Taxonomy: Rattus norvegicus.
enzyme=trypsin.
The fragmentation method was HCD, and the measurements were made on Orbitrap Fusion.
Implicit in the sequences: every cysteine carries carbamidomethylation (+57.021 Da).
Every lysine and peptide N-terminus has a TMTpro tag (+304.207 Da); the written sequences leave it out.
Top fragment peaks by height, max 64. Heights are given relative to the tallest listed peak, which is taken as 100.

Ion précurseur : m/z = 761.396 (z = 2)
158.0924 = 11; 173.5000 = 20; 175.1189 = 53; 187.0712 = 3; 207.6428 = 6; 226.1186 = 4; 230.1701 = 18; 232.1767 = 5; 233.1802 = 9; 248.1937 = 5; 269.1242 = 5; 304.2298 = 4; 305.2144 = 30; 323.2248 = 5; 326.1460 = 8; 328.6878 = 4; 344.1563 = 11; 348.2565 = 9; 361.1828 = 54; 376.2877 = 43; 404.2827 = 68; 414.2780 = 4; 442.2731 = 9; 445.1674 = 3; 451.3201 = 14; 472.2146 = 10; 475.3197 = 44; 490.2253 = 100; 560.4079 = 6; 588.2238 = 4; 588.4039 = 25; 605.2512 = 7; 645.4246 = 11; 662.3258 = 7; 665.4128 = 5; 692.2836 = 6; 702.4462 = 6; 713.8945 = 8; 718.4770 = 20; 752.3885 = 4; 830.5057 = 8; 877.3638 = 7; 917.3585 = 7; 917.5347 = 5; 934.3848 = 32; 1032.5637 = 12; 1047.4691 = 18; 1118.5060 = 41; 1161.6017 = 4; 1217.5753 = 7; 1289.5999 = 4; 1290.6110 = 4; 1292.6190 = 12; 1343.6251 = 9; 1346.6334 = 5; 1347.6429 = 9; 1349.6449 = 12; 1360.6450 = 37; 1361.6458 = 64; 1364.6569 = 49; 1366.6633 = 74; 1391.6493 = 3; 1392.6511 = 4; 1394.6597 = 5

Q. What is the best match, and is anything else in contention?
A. VAIGGQSDEGER [99%]

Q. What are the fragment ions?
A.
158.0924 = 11 [y1-NH3]; 173.5000 = 20 [unassigned]; 175.1189 = 53 [y1]; 187.0712 = 3 [EG internal]; 207.6428 = 6 [unassigned]; 226.1186 = 4 [unassigned]; 230.1701 = 18 [unassigned]; 232.1767 = 5 [unassigned]; 233.1802 = 9 [unassigned]; 248.1937 = 5 [unassigned]; 269.1242 = 5 [unassigned]; 304.2298 = 4 [unassigned]; 305.2144 = 30 [cleaved tag]; 323.2248 = 5 [unassigned]; 326.1460 = 8 [unassigned]; 328.6878 = 4 [unassigned]; 344.1563 = 11 [y3-NH3]; 348.2565 = 9 [unassigned]; 361.1828 = 54 [y3]; 376.2877 = 43 [a1]; 404.2827 = 68 [b1]; 414.2780 = 4 [unassigned]; 442.2731 = 9 [unassigned]; 445.1674 = 3 [unassigned]; 451.3201 = 14 [unassigned]; 472.2146 = 10 [y4-H2O]; 475.3197 = 44 [b2]; 490.2253 = 100 [y4]; 560.4079 = 6 [a3]; 588.2238 = 4 [y5-NH3]; 588.4039 = 25 [b3]; 605.2512 = 7 [y5]; 645.4246 = 11 [b4]; 662.3258 = 7 [unassigned]; 665.4128 = 5 [unassigned]; 692.2836 = 6 [y6]; 702.4462 = 6 [b5]; 713.8945 = 8 [unassigned]; 718.4770 = 20 [unassigned]; 752.3885 = 4 [parent-H2O²⁺]; 830.5057 = 8 [b6]; 877.3638 = 7 [y8]; 917.3585 = 7 [y9-NH3]; 917.5347 = 5 [b7]; 934.3848 = 32 [y9]; 1032.5637 = 12 [b8]; 1047.4691 = 18 [y10]; 1118.5060 = 41 [y11]; 1161.6017 = 4 [b9]; 1217.5753 = 7 [unassigned]; 1289.5999 = 4 [unassigned]; 1290.6110 = 4 [unassigned]; 1292.6190 = 12 [unassigned]; 1343.6251 = 9 [unassigned]; 1346.6334 = 5 [unassigned]; 1347.6429 = 9 [unassigned]; 1349.6449 = 12 [unassigned]; 1360.6450 = 37 [unassigned]; 1361.6458 = 64 [unassigned]; 1364.6569 = 49 [unassigned]; 1366.6633 = 74 [unassigned]; 1391.6493 = 3 [unassigned]; 1392.6511 = 4 [unassigned]; 1394.6597 = 5 [unassigned]

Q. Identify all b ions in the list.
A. b1, b2, b3, b4, b5, b6, b7, b8 and b9.